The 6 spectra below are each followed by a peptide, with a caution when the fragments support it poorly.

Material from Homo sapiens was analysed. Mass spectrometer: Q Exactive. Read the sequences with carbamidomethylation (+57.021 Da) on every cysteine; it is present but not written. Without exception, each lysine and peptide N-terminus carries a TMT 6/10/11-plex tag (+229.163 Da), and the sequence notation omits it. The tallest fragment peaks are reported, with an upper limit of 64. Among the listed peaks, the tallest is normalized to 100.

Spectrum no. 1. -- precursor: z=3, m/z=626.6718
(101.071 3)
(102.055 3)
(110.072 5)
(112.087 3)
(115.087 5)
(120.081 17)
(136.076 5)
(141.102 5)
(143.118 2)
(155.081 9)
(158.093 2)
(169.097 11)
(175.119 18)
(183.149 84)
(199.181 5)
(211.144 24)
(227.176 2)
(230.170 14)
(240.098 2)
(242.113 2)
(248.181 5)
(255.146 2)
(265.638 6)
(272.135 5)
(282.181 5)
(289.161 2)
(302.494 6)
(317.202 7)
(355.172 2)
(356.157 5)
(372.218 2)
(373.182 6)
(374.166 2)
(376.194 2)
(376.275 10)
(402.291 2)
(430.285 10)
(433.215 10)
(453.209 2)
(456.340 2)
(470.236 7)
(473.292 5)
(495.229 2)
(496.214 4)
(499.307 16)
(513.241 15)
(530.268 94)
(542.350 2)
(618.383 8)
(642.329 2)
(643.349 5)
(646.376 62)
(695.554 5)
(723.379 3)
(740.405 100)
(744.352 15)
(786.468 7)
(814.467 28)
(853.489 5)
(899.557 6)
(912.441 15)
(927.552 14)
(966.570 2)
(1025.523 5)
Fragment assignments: y1 +R (175.119), y2 +N (289.161), y3 +S (376.194), y4 +G (433.215), y5 +P (530.268), y5^2 (265.638), y6 +I (643.349), y7 +P (740.405), y8 +L (853.489), y9 +L (966.570), b1 +S (317.202), b2 +I (430.285), b4 +S[Phospho]F (744.352), b6 +PA (912.441), b7 +L (1025.523), y1-NH3 (158.093), y2-NH3 (272.135), y5-NH3 (513.241), y7-NH3 (723.379), b3-H3PO4 (499.307), b4-H3PO4 (646.376), b6-H3PO4 (814.467), b7-H3PO4 (927.552), a2 (402.291), int PA-CO (141.102), int PG (155.081), int PA (169.097), int LP-CO (183.149), int LL-CO (199.181), int LP (211.144), int LL (227.176), int PGS (242.113), int PAL (282.181), int PGSN (356.157), imm(R-NH3) (112.087), imm(F) (120.081), tag ion (230.170)
Candidate sequences:
1. SIS[Phospho]FPALLPIPGSNR (prob. 99%)

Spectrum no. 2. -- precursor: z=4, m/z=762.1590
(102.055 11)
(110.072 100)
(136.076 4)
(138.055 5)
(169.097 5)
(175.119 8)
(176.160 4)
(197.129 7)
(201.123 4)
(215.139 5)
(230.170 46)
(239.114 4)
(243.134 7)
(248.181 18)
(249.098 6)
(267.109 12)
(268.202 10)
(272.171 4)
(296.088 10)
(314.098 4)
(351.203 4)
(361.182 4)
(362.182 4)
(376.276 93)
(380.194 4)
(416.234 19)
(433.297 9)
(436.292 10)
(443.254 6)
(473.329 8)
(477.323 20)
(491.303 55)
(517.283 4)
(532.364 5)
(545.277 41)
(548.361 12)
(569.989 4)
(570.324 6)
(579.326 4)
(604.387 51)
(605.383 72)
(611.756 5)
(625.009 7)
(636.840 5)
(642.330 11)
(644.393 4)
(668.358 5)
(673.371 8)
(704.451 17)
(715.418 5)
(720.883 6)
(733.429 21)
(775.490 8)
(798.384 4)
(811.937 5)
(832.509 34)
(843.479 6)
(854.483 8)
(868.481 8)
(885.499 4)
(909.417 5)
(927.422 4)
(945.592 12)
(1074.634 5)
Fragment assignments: nothing assigned
Candidate sequences: no reliable match

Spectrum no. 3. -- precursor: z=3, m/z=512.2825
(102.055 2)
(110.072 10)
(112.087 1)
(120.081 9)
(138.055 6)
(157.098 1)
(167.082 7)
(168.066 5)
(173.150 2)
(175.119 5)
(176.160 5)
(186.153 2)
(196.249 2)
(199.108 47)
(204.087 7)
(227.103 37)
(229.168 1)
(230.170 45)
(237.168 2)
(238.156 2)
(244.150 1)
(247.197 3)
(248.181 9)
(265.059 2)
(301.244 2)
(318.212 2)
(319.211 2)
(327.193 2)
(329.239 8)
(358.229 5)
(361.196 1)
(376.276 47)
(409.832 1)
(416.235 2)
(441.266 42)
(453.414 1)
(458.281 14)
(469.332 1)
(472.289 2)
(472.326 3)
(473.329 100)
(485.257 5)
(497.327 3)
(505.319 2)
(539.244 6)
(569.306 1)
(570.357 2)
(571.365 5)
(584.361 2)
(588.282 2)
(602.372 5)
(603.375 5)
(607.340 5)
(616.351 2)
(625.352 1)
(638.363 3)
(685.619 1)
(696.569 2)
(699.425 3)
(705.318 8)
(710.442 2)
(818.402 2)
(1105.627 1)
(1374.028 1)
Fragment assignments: y1 +K (376.276), y2 +P (473.329), y2^2 (237.168), y3 +E (602.372), y4 +P (699.425), b1 +Q (358.229), b2 +T[Phospho] (539.244), y3-H2O (584.361), b2-H3PO4 (441.266), b4-H3PO4 (625.352), b4-H2O (705.318), b5-H2O (818.402), int PE-CO (199.108), int PE (227.103), imm(E) (102.055), tag ion (230.170)
Candidate sequences:
1. QT[Phospho]PSLPEPK (prob. 99%)

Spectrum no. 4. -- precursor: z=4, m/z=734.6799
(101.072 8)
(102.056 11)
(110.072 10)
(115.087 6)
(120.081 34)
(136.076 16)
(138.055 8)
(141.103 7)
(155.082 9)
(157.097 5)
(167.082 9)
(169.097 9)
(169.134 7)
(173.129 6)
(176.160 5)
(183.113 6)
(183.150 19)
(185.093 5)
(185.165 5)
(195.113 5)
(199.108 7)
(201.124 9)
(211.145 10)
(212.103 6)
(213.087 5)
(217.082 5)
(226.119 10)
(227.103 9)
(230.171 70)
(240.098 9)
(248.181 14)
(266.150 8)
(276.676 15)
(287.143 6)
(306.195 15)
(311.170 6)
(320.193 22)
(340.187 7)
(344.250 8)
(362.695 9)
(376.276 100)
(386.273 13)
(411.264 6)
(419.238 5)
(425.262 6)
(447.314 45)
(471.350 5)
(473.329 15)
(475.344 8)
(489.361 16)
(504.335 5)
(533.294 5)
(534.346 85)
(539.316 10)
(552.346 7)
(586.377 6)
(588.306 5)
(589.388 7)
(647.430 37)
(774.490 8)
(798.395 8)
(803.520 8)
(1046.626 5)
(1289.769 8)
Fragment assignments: nothing assigned
Candidate sequences: none found

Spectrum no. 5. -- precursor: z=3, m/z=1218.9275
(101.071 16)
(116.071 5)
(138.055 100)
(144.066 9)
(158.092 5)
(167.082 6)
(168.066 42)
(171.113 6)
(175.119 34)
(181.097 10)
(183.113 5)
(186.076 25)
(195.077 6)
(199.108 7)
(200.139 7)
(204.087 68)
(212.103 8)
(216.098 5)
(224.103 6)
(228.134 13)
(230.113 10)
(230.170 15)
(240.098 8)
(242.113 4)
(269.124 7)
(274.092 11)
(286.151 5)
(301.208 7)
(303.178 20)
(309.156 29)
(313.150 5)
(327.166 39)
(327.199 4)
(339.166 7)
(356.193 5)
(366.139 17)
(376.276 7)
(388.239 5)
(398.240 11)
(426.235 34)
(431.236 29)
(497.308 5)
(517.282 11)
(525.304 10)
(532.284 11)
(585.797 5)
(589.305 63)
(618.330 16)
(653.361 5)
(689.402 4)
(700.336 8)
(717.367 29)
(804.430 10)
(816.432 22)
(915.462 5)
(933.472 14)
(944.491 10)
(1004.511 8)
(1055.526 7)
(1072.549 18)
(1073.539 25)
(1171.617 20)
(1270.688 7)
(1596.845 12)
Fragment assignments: nothing assigned
Candidate sequences: unknown

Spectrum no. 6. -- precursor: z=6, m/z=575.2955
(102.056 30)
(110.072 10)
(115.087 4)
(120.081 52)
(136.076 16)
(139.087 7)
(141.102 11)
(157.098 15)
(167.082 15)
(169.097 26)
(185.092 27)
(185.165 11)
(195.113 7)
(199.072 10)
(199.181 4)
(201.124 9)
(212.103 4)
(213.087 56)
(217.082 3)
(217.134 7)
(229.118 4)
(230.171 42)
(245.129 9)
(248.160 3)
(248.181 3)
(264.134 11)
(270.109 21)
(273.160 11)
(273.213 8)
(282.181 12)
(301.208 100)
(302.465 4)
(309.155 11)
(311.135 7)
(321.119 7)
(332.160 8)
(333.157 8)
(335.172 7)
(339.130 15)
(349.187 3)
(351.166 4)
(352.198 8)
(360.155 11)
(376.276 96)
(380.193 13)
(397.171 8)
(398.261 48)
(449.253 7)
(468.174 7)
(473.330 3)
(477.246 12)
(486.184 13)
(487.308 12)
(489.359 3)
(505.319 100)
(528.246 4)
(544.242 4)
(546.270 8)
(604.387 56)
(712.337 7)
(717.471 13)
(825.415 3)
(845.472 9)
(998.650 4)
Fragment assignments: nothing assigned
Candidate sequences: unknown